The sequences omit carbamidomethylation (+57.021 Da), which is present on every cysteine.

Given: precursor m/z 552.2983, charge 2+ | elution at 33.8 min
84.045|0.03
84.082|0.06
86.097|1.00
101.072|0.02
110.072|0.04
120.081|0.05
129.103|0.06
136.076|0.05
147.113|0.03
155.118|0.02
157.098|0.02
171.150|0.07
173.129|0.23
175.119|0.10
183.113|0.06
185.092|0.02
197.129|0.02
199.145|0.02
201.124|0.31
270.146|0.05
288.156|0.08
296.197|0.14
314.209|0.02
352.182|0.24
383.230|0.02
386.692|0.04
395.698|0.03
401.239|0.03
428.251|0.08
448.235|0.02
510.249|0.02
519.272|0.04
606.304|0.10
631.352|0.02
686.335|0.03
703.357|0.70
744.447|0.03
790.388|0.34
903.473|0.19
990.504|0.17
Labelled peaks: 175.119 y1 | 448.235 y3 | 519.272 y4 | 606.304 y5 | 703.357 y6 | 352.182 y6^2+ | 790.388 y7 | 395.698 y7^2+ | 903.473 y8 | 990.504 y9 | 201.124 b2 | 314.209 b3 | 401.239 b4 | 686.335 y6-NH3 | 386.692 y7-H2O^2+ | 183.113 b2-H2O | 296.197 b3-H2O | 383.230 b4-H2O | 173.129 a2 | 157.098 int SP-CO | 185.092 int SP | 270.146 int SLS-H2O | 288.156 int SLS | 86.097 L/I immonium
Ranking:
1) ISLSPSACLR (prob. 99%)
Molecular formula: C46H82N14O15S
Monoisotopic mass: 1102.5805 Da
Precursor error: +1.4 ppm
Cleavages seen: 8 of 9
Observed mass: 1102.582 Da
Residues the ladder does not order: C8-L9

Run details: Sample: Burkholderia sp. H5.7(2011). Sample details: strain: SRS-46; genome: SAMN08567954; material: cells; treatment: untreated (no uranium); dose: 0 µM uranium; time: 1 day; medium: 4 M medium with 0.04% yeast extract. Enzymatic digestion was performed using trypsin. Spectrometer: Q Exactive.